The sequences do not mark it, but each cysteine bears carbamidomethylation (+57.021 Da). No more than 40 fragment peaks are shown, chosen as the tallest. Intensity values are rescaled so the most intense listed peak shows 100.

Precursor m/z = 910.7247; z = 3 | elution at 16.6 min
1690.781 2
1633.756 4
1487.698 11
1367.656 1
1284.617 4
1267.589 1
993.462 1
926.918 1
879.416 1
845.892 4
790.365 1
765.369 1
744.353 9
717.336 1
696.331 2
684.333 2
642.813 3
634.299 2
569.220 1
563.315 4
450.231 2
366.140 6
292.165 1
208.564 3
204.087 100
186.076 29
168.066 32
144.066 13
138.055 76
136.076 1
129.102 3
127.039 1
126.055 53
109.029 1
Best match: YKN[Glycan:HexNAc4Hex3Fuc1]NSDISSTR picked at isotope +1
ID confidence: 0.90
Chemical formula: C108H177N21O60 | Matched intensity: 81% | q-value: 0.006 | Protein match: Immunoglobulin heavy constant mu (IGHM, P01871) | Protein's organism: Homo sapiens | Residues the ladder does not order: Y1-K2, S5-D6, S8-R11
Ion assignments:
450.231  y4
563.315  y5
765.369  y7
879.416  y8
993.462  y9
292.165  b2
138.055  ox HexNAc fragment
144.066  ox HexNAc fragment
168.066  ox HexNAc-2H2O
186.076  ox HexNAc-H2O
204.087  ox HexNAc
366.140  ox HexHexNAc
642.813  Y0 2+
744.353  Y1 2+
845.892  Y2 2+
926.918  Y3 2+
1284.617  Y0
1487.698  Y1
1633.756  Y1+Fuc
1690.781  Y2
136.076  immonium Y

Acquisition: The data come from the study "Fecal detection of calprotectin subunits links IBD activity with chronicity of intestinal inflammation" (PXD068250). Source species: Homo sapiens. Protease used: trypsin. The measurements used Orbitrap Eclipse as the mass spectrometer and HCD for fragmentation.